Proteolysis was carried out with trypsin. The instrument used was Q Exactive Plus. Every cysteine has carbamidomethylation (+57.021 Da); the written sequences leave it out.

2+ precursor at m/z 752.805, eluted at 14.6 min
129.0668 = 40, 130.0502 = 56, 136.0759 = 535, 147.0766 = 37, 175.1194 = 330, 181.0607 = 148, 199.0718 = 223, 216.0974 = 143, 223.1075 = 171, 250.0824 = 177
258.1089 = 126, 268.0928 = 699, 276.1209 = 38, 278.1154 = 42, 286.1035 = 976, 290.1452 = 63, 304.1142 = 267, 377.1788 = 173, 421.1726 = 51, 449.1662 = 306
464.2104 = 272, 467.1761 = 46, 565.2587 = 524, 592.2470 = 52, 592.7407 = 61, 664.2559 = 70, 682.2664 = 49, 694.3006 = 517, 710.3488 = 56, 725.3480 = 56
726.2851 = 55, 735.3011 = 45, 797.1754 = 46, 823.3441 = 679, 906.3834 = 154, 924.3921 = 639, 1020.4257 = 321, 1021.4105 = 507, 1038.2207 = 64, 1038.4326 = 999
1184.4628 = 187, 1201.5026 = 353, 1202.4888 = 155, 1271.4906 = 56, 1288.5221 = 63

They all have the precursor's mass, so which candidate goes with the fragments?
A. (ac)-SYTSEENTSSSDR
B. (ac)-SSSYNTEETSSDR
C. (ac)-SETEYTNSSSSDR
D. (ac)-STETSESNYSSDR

Choose B, (ac)-SSSYNTEETSSDR.

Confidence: confident
Identified fragments:
mz,ion
130.0502,b1
136.0759,immonium Y
175.1194,y1
199.0718,b2-H2O
216.0974,int NT
276.1209,a3
278.1154,int YN
286.1035,b3-H2O
290.1452,y2
304.1142,b3
377.1788,y3
449.1662,b4-H2O
464.2104,y4
467.1761,b4
565.2587,y5
592.2470,y10-H2O²⁺
592.7407,y10-NH3²⁺
664.2559,b6-H2O
682.2664,b6
694.3006,y6
823.3441,y7
906.3834,y8-H2O
924.3921,y8
1020.4257,y9-H2O
1021.4105,y9-NH3
1038.4326,y9
1184.4628,y10-NH3
1201.5026,y10
1288.5221,y11